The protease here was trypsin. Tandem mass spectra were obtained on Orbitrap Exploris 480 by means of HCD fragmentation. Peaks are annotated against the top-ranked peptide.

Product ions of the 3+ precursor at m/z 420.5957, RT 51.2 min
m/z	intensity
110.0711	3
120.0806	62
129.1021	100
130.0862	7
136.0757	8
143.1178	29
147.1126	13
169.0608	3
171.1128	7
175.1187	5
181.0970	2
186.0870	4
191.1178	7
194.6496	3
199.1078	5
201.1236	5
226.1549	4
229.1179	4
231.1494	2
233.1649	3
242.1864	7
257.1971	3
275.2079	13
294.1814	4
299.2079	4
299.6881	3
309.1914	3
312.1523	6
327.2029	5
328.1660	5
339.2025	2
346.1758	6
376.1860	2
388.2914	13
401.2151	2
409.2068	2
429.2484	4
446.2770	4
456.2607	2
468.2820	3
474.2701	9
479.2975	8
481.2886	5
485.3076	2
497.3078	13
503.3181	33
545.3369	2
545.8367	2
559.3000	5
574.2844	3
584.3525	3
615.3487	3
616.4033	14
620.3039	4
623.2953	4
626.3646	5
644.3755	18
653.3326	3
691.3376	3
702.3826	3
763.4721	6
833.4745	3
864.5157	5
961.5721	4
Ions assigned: y(1)-H2O (129.1021) | Imm-F (120.0806) | y(4) (503.3181) | a(2) (143.1178) | b(6) (644.3755) | y(5) (616.4033) | y(1) (147.1126) | y(2) (275.2079) | y(3) (388.2914) | b(5) (497.3078) | int KPTF (474.2701) | b(5)-H2O (479.2975) | int IK (242.1864) | b(2) (171.1128) | y(1)-NH3 (130.0862) | int PTF (346.1758) | y(6) (763.4721) | b(6)-H2O (626.3646) | int PTF-H2O (328.1660) | int KPT (327.2029) | y(7) (864.5157) | int ID-CO (201.1236) | y(8)(2+) (481.2886) | int PT (199.1078) | b(3) (299.2079) | y(8) (961.5721) | int KP (226.1549) | int ID (229.1179) | int KPT-H2O (309.1914) | int PTFID (574.2844) | y(2)-H2O (257.1971) | y(3)(2+) (194.6496) | y(9)(2+) 13C (545.8367) | int FID (376.1860) | y(9)(2+) (545.3369) | int PT-H2O (181.0970) | y(4)-H2O (485.3076)
Call: GIKPTFIDLKK
How sure: very strong
Modifications: none
Chemical formula: C60H102N14O15
Monoisotopic mass: 1258.7649 Da
Intensity explained: 82%
Observed mass: 1258.765 Da